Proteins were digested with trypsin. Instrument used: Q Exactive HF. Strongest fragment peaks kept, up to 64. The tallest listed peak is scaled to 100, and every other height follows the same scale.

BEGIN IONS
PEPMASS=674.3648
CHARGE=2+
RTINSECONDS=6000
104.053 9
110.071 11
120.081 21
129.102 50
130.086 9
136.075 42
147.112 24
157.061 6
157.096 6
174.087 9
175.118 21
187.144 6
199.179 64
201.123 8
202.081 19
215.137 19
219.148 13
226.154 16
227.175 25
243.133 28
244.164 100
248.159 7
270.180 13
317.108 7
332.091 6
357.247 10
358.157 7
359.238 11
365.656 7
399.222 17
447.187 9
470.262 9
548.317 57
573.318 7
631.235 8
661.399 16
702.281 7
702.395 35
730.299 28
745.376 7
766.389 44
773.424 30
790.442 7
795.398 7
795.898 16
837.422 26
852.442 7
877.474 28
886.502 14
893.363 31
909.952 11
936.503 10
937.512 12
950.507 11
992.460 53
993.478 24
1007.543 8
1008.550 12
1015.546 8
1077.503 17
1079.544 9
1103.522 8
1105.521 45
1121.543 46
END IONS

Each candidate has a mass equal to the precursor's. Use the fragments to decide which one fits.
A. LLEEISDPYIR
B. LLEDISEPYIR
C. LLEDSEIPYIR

Choose C, LLEDSEIPYIR. Matches among the b and y ions: 4 for A, 5 for B and 7 for C.

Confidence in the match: very strong
Annotation: y1 at 175.12; y4 at 548.32; y5 at 661.40; y6 at 790.44; y7 at 877.47; y9 at 1121.54; b2 at 227.18; a2 at 199.18; int. LED at 358.16; immonium Y at 136.08